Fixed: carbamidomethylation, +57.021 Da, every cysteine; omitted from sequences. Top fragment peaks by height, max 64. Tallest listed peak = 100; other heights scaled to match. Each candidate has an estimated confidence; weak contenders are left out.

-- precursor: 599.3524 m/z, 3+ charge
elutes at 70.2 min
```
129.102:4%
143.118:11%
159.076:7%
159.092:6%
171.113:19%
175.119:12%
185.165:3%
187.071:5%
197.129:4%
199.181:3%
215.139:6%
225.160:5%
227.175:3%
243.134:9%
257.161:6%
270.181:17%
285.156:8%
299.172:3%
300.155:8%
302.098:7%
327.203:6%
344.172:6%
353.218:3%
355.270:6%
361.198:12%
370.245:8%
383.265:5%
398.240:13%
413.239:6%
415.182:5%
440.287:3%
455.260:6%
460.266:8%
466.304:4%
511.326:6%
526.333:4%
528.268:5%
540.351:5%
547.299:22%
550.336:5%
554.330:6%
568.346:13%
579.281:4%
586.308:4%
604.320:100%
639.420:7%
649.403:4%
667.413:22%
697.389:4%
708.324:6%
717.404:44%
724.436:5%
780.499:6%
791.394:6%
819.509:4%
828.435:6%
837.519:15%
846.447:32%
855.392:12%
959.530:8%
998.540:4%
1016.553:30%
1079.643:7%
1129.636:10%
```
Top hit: LGVIGAGVIGLELGSVWR - secure
Mods: none; Molecular formula: C83H138N22O22; Monoisotopic mass: 1795.0356 Da; Error: -0.1 ppm; Explained intensity: 78%; Protein's organism: Cupriavidus necator; Neutral mass: 1795.035 Da; Residues the ladder does not order: L1-G2
Ion assignments:
```
129.102:4% unassigned
143.118:11% a2
159.076:7% unassigned
159.092:6% immonium W
171.113:19% b2
175.119:12% y1
185.165:3% unassigned
187.071:5% unassigned
197.129:4% unassigned
199.181:3% unassigned
215.139:6% int(LE-CO)
225.160:5% unassigned
227.175:3% unassigned
243.134:9% int(LE)
257.161:6% unassigned
270.181:17% b3
285.156:8% int(GAGV)
299.172:3% int(IGAG)
300.155:8% int(GLE)
302.098:7% unassigned
327.203:6% int(GVIG)
344.172:6% y2-NH3
353.218:3% unassigned
355.270:6% a4
361.198:12% y2
370.245:8% unassigned
383.265:5% b4
398.240:13% unassigned
413.239:6% int(IGLE)
415.182:5% unassigned
440.287:3% b5
455.260:6% unassigned
460.266:8% y3
466.304:4% unassigned
511.326:6% b6
526.333:4% unassigned
528.268:5% unassigned
540.351:5% a7
547.299:22% y4
550.336:5% b7-H2O
554.330:6% unassigned
568.346:13% b7
579.281:4% unassigned
586.308:4% y5-H2O
604.320:100% y5
639.420:7% a8
649.403:4% b8-H2O
667.413:22% b8
697.389:4% unassigned
708.324:6% unassigned
717.404:44% y6
724.436:5% unassigned
780.499:6% b9
791.394:6% unassigned
819.509:4% b10-H2O
828.435:6% y7-H2O
837.519:15% b10
846.447:32% y7
855.392:12% unassigned
959.530:8% y8
998.540:4% y9-H2O
1016.553:30% y9
1079.643:7% b12
1129.636:10% y10
```
Another precursor seems to contribute: DADLIIEAVFEEM[Oxidation]GVK/3 at m/z 598.97, with 187.071: b2; 302.098: b3; 415.182: b4; 528.268: b5; 579.281: y5; 708.324: y6; 855.392: y7

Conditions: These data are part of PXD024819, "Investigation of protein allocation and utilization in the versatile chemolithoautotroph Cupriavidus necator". Material from Cupriavidus necator H16 was analysed. Sample conditions: strain: H16 (DSM 428); genome: GCA_000009285.2; material: whole cells; setting: chemostat steady state; medium: minimal medium, ammonium limitation (fructose carbon source); dilution rate: 0.25 per hour. Proteins were proteolysed with trypsin. MS/MS on Q Exactive HF, fragmentation by HCD.